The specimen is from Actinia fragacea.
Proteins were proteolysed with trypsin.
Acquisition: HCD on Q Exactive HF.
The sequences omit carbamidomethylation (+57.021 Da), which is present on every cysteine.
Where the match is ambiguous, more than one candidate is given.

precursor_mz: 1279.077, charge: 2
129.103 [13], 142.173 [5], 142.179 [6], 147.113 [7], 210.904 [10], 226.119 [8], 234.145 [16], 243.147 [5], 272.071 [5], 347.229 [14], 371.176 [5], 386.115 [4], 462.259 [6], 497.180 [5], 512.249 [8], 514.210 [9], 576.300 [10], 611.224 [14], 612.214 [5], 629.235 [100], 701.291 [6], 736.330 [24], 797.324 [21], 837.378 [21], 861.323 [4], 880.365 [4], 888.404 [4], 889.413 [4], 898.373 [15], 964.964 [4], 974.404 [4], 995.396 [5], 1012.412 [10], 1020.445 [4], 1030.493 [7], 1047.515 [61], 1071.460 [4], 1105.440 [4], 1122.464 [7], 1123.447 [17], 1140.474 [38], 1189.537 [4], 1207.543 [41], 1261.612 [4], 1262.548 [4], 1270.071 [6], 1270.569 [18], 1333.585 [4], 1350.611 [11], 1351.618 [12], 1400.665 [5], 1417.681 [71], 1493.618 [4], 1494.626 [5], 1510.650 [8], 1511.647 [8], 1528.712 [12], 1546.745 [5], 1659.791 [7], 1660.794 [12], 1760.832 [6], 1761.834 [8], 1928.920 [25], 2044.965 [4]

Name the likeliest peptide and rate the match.
  [-17.0265]-QCNKDPATNQPICPLTCNDLSK (99%)

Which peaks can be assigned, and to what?
147.113: y1, 234.145: y2, 347.229: y3, 462.259: y4, 576.300: y5, 736.330: y6, 837.378: y7, 1047.515: y9, 1207.543: y10, 1417.681: y12, 1659.791: y14, 1760.832: y15, 1928.920: y17, 964.964: y17^2, 272.071: b2, 386.115: b3, 514.210: b4, 629.235: b5, 797.324: b7, 898.373: b8, 1012.412: b9, 1140.474: b10, 1350.611: b12, 1510.650: b13, 129.103: y1-H2O, 1030.493: y9-NH3, 1189.537: y10-H2O, 1400.665: y12-NH3, 1528.712: y13-NH3, 497.180: b4-NH3, 611.224: b5-H2O, 612.214: b5-NH3, 880.365: b8-H2O, 995.396: b9-NH3, 1122.464: b10-H2O, 1123.447: b10-NH3, 1333.585: b12-NH3, 1493.618: b13-NH3, 1270.071: p-H2O^2, 1270.569: p-NH3^2, 226.119: internal QP, 243.147: internal NK, 371.176: internal PIC, 512.249: internal PATNQ, 701.291: internal PLTCND, 1351.618: b12 isotope, 1494.626: b13-NH3 isotope, 1511.647: b13 isotope, 1660.794: y14 isotope, 1761.834: y15 isotope

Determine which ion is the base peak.
Identity of m/z 629.235: b5 - the first 5 residues (QCNKD), charge 1+.

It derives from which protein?
Mucin-5AC-like (LOC116293413, A0A6P8HLS4, Actinia tenebrosa), residues 1206 to 1227.